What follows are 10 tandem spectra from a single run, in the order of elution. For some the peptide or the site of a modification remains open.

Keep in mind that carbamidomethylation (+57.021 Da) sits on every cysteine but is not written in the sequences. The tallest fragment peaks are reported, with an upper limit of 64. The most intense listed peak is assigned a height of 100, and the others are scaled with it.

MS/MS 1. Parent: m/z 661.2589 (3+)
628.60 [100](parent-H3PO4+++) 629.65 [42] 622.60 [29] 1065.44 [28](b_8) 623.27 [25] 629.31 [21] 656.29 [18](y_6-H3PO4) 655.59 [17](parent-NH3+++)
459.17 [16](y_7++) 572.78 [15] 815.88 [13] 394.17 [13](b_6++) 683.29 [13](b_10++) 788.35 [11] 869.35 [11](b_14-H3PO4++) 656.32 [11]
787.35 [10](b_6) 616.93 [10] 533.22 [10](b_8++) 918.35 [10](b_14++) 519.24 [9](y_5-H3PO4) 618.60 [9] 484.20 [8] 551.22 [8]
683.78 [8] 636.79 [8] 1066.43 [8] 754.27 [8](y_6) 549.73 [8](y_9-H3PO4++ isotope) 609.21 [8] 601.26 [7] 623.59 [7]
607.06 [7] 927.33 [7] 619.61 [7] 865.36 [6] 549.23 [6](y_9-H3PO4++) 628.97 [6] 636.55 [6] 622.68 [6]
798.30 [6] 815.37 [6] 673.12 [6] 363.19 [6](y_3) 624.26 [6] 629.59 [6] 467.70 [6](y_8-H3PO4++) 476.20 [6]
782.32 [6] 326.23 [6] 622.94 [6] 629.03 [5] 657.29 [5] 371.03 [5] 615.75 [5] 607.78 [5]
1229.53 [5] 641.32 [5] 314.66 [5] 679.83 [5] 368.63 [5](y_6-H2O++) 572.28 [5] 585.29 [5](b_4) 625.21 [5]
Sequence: RHQYSDYDYHSS[+79.9663]SEK
Confidence in the match: 50%
Other contenders: RHQYSDYDYHS[+79.9663]SSEK (40%); RHQYSDYDYHSSS[+79.9663]EK (5%)

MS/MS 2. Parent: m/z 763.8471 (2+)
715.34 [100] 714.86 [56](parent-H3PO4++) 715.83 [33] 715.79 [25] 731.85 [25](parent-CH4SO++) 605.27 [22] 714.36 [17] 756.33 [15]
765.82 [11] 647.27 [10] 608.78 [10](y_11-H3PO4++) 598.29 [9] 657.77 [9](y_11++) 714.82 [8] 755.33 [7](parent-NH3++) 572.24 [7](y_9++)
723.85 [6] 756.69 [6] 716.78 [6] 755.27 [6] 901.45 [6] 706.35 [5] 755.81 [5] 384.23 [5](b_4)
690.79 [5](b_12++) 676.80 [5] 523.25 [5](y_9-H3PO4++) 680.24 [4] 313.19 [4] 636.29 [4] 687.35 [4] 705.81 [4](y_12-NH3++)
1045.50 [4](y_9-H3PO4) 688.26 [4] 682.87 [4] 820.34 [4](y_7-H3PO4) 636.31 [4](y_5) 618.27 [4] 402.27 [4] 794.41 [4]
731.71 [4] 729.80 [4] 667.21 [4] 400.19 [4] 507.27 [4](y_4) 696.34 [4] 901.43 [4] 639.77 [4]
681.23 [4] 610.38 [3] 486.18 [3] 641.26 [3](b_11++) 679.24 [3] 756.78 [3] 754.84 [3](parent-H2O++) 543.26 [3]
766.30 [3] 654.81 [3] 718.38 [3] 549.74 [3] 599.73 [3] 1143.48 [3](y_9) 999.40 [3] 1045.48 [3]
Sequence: VLGNPKS[+79.9663]DEM[+15.9949]NVK
Confidence in the match: 99%

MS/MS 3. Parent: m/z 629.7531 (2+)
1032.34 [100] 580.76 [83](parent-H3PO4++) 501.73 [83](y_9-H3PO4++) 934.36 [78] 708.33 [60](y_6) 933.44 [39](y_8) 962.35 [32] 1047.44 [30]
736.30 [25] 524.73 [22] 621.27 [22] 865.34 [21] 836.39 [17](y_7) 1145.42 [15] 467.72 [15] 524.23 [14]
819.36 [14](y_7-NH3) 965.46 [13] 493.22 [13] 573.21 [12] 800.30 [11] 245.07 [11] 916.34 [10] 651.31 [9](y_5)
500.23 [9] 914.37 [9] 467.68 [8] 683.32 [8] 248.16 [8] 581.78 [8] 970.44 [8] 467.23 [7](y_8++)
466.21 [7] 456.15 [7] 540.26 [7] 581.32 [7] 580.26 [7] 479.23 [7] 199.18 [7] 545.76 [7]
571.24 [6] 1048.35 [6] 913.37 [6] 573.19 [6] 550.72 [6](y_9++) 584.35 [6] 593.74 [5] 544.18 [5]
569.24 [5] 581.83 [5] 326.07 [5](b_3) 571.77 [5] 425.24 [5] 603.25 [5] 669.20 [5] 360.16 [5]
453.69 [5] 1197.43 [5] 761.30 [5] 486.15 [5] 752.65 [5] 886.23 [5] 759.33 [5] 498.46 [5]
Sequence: ASS[+79.9663]PQGFDVDR
Confidence in the match: 98%

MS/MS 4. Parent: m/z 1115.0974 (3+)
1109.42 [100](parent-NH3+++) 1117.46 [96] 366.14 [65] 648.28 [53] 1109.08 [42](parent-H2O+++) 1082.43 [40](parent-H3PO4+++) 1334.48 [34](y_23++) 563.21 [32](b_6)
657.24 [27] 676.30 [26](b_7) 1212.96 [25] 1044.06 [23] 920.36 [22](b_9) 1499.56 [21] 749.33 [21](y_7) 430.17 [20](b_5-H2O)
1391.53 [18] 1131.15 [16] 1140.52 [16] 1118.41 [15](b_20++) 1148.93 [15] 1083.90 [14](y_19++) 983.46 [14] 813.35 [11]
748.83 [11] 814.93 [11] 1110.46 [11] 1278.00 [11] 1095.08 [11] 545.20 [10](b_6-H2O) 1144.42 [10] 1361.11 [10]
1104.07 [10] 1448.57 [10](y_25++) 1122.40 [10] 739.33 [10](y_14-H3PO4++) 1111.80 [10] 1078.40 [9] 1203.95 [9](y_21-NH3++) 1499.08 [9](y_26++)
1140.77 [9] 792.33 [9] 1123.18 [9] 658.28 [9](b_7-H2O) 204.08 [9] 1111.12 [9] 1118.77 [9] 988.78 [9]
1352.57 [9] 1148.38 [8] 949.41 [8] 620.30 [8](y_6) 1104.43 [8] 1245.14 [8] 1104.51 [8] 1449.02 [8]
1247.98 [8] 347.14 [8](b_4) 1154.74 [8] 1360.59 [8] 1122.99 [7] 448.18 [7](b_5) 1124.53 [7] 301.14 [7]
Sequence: GGTMTDLDEQEDESMET[+79.9663]TGKDEDENSTGNK
Confidence in the match: 40%
Other contenders: GGTMTDLDEQEDESMETT[+79.9663]GKDEDENSTGNK (40%); GGTMTDLDEQEDES[+79.9663]METTGKDEDENSTGNK (5%)

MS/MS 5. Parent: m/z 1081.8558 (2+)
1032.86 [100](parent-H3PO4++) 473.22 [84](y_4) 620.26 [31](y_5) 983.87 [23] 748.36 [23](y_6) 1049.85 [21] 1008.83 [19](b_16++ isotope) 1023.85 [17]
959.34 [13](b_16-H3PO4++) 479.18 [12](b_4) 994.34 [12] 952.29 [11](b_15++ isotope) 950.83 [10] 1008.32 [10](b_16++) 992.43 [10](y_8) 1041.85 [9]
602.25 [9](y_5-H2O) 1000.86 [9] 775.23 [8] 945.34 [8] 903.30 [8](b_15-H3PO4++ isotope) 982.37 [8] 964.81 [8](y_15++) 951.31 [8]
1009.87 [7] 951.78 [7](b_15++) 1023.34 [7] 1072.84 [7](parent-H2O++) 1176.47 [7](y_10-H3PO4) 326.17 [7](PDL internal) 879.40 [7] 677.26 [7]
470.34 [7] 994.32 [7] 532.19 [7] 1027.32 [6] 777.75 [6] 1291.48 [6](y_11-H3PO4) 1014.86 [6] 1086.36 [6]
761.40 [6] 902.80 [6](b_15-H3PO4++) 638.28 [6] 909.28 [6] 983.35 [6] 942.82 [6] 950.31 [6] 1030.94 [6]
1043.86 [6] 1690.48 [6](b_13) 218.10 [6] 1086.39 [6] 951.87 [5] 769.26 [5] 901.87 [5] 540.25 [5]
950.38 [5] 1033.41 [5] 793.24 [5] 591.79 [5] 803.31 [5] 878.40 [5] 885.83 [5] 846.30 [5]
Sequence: FSEDS[+79.9663]QDS[+79.9663]DDEKM[+15.9949]PDLE
Confidence in the match: 98%

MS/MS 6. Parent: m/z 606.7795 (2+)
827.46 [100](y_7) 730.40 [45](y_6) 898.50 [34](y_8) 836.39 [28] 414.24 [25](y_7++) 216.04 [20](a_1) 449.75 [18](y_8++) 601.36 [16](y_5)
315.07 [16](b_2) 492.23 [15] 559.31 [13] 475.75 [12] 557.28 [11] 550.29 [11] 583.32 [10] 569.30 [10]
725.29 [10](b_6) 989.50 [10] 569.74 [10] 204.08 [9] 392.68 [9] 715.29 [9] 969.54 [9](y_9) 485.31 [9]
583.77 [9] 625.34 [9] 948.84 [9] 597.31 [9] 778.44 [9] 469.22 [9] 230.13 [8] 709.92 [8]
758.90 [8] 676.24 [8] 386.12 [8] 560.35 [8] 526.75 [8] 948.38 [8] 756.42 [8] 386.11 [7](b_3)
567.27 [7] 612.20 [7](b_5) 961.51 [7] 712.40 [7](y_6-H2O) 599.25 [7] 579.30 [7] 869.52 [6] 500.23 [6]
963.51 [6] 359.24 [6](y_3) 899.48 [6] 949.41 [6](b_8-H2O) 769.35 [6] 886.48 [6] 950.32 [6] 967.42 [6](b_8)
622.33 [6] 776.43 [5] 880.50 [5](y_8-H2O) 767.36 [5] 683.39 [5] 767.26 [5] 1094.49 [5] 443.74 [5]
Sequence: Y[+79.9663]AAPELEIAR
Confidence in the match: 99%

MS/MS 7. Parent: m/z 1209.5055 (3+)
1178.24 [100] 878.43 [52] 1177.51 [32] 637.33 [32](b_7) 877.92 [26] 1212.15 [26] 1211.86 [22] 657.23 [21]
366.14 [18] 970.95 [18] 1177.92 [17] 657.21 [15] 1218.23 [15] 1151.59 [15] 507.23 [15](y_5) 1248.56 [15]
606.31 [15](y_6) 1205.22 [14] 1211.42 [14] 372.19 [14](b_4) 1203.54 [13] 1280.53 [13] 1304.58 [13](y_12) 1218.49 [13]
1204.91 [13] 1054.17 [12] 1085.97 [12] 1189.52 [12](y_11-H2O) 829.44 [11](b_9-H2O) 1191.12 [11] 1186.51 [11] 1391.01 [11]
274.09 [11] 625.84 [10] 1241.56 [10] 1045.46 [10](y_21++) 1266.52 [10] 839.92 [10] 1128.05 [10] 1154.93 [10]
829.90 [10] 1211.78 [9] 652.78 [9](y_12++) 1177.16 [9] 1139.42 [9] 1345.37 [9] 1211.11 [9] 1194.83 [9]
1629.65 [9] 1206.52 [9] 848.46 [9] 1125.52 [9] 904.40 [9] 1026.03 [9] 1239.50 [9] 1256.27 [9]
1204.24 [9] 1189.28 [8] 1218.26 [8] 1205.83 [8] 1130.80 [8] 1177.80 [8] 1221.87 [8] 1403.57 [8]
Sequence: ATAQPPAPLS[+79.9663]PDSGS[+79.9663]PSPDSGSASPVEEEDVGSSEK
Confidence in the match: 15%
Other contenders: ATAQPPAPLSPDSGS[+79.9663]PSPDSGSAS[+79.9663]PVEEEDVGSSEK (5%); ATAQPPAPLS[+79.9663]PDSGSPSPDSGSAS[+79.9663]PVEEEDVGSSEK (5%); ATAQPPAPLSPDSGSPS[+79.9663]PDSGSAS[+79.9663]PVEEEDVGSSEK (5%)

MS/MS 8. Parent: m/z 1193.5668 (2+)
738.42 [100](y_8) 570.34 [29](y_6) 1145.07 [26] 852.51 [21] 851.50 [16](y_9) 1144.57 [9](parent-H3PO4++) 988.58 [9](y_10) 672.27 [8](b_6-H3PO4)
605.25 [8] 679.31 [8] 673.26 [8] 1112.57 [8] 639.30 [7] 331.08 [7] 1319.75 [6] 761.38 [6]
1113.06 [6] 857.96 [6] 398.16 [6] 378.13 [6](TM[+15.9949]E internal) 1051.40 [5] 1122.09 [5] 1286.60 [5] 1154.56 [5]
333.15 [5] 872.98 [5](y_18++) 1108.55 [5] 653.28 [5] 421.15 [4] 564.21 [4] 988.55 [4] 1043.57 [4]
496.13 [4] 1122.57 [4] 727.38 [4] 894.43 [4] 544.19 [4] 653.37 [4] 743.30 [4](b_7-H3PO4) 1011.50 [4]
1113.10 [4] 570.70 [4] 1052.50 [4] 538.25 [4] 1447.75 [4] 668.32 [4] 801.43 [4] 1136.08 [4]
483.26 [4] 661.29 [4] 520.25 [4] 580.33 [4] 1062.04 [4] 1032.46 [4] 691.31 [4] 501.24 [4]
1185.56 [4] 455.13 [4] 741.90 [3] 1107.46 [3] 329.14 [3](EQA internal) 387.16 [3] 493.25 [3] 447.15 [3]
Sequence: S[+79.9663]PTM[+15.9949]EQAVQTASAHLPAPAAVGR
Confidence in the match: 75%
Other contenders: SPTM[+15.9949]EQAVQTAS[+79.9663]AHLPAPAAVGR (10%)

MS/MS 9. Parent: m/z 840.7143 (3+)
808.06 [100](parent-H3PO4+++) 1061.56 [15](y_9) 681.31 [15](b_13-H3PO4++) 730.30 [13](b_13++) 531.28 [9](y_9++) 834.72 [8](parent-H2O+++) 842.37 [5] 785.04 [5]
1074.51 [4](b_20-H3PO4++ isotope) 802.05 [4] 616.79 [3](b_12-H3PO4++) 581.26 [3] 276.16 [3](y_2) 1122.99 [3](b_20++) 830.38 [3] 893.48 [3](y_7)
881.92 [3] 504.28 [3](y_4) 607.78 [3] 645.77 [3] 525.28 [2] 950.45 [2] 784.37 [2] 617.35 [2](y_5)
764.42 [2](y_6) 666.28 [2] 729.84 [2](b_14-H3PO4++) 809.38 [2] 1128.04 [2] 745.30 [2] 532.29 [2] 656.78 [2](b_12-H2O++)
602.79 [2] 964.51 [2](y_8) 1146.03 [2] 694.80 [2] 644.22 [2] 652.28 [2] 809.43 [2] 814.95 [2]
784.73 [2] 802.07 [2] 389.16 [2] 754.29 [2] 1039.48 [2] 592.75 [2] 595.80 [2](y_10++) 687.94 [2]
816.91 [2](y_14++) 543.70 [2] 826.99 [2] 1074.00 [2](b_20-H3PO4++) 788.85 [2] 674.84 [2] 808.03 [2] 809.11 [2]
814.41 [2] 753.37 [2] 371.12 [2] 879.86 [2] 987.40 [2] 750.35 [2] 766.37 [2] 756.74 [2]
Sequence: VS[+79.9663]GQGLHEGHTFEPAEFIIDTR
Confidence in the match: 55%
Other contenders: VSGQGLHEGHT[+79.9663]FEPAEFIIDTR (35%)

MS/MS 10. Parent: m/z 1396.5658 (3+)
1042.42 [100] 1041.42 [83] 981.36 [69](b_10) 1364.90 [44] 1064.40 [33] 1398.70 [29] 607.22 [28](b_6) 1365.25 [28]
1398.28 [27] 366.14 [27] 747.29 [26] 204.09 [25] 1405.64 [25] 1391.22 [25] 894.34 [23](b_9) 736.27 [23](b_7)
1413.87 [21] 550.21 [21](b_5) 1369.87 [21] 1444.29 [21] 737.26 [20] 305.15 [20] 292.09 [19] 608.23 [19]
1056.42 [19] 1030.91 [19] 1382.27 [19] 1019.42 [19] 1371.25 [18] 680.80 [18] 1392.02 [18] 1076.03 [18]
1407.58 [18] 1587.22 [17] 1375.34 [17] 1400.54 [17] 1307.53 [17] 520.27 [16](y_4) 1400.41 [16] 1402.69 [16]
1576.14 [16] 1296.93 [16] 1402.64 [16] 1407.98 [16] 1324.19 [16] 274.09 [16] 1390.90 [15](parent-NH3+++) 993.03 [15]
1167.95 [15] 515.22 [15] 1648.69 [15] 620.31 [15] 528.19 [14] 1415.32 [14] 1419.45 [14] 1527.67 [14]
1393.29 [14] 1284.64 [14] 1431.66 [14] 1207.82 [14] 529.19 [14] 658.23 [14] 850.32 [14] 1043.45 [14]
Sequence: SMMEAGESASPANILEDDNEEEIES[+79.9663]ADQEEEAHPEFK
Confidence in the match: 50%
Other contenders: SMMEAGESAS[+79.9663]PANILEDDNEEEIESADQEEEAHPEFK (5%)

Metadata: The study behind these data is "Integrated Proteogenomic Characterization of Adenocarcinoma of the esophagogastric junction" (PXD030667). Taxon: Homo sapiens. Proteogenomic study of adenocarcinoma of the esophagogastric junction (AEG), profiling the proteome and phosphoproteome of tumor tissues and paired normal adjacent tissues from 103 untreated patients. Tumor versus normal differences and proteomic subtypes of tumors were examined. Digestion of the proteins employed trypsin. Data were collected on autoflex.